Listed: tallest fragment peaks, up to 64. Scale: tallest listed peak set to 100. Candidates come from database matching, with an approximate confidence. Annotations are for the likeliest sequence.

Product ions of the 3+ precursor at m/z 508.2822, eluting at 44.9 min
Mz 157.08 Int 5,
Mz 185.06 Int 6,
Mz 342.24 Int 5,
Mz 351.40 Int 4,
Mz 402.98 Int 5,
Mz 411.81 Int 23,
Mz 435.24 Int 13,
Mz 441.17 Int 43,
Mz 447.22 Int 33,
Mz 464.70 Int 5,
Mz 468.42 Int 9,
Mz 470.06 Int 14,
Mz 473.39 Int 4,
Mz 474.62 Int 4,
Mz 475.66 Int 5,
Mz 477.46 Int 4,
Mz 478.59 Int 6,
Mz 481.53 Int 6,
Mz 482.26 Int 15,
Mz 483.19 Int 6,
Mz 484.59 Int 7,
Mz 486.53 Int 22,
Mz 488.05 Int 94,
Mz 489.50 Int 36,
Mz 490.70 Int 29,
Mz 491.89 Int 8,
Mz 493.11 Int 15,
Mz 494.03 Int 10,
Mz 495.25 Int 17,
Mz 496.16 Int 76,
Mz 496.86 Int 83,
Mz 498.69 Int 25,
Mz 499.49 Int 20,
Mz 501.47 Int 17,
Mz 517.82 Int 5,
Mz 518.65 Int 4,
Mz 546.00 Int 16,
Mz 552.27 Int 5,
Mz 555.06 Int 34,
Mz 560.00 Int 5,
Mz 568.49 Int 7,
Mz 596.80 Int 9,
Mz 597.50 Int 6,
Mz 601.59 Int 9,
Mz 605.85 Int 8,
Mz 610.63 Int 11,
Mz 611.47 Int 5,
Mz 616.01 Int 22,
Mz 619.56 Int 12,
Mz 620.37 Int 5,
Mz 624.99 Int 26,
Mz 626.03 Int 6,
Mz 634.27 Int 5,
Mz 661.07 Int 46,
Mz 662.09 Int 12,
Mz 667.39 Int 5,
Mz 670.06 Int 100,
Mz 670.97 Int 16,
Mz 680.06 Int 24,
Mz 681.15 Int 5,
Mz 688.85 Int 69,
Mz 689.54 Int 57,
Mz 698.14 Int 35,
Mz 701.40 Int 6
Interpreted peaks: 489.50 -> y4, 701.40 -> y6 +PD, 351.40 -> y6^2, 486.53 -> y8^2 +RN, 555.06 -> y9^2 +H, 619.56 -> y10^2 +E, 670.06 -> y11^2 +T, 447.22 -> y11^3, 185.06 -> b2 +AL, 552.27 -> b5 +TEH, 411.81 -> b7^2 +RN, 517.82 -> b9^2 +PD, 568.49 -> b10^2 +T, 624.99 -> b11^2 +L, 688.85 -> b12^2 +K, 546.00 -> y9-H2O^2, 616.01 -> b11-H2O^2, 680.06 -> b12-H2O^2, 157.08 -> a2
First choice: ALTEHRNPDTLKK
P(correct): 0.99
Mods: none; Elemental formula: C65H111N21O21; Intensity explained: 36%; Protein's organism: Pisum sativum; Measured neutral mass: 1521.825 Da; Order not shown by the fragments: A1-L2, R6-N7, P8-D9

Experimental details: Sample: Lathyrus oleraceus. Roots ground frozen, phenol extraction with methanol/ammonium acetate precipitation, TCEP/iodoacetamide, trypsin digestion, C18 stage-tip cleanup; label-free nanoLC (PepMap C18) DDA on LTQ-Orbitrap XL. Experimental condition: strain: k-3358 (low responsive); material: root; treatment: Rhizobium leguminosarum bv. viciae RCAM 1026 + arbuscular mycorrhizal fungi; time: 4 weeks growth; medium: non-sterile soil. Proteins were cut into peptides with trypsin. The peptide ions were fragmented by CID. MS2 resolution: low (0.5 m/z tolerance).